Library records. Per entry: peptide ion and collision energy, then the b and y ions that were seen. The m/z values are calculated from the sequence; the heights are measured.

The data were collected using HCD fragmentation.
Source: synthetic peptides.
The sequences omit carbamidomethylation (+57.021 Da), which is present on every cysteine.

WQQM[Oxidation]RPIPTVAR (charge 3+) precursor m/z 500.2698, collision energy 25
[956.4771] 4 b7+
[753.4617] 5 y7+
[656.8613] 59 y11++
[627.3266] 1 b10++
[592.8320] 100 y10++
[543.3250] 45 y5+
[528.8028] 14 y9++
[478.7422] 19 b7++
[455.2851] 4 y8++
[446.2722] 3 y4+
[443.2037] 2 b3+
[422.2001] 1 b6++
[373.6738] 4 b5++
[315.1452] 17 b2+
[272.1661] 14 y5++
[175.1190] 2 y1+

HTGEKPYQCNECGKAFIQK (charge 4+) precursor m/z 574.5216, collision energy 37
[951.5081] 19 y8+
[941.4476] 18 b8+
[871.9031] 27 y14++
[791.4774] 17 y7+
[781.3116] 26 b13++
[672.7855] 23 b11++
[636.6103] 24 b16+++
[606.3610] 39 y5+
[587.5875] 26 b15+++
[553.2729] 31 b5+
[551.2427] 12 b9++
[535.3239] 18 y4+
[425.1779] 33 b4+
[388.2554] 26 y3+
[275.1714] 32 y2+
[239.1139] 100 b2+
[147.1128] 91 y1+

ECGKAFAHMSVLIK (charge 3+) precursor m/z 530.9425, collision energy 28
[1331.6235] 2 b12+
[1218.5394] 1 b11+
[1116.6234] 3 y10+
[1045.5863] 3 y9+
[901.3985] 3 b8+
[898.5179] 5 y8+
[827.4808] 13 y7+
[764.3396] 6 b7+
[731.3889] 16 y13++
[722.8574] 8 b13++
[693.3025] 2 b6+
[690.4219] 67 y6+
[666.3154] 33 b12++
[651.3735] 94 y12++
[622.8629] 10 y11++
[609.7734] 26 b11++
[560.2391] 15 b10++
[559.3813] 40 y5+
[558.8154] 42 y10++
[546.2341] 3 b5+
[523.2968] 13 y9++
[516.7231] 8 b9++
[475.1969] 1 b4+
[472.3493] 7 y4+
[451.2029] 17 b8++
[449.7626] 12 y8++
[414.2440] 51 y7++
[382.6734] 1 b7++
[373.2809] 10 y3+
[347.1020] 2 b3+
[345.7146] 2 y6++
[290.0805] 24 b2+
[260.1969] 30 y2+
[147.1128] 100 y1+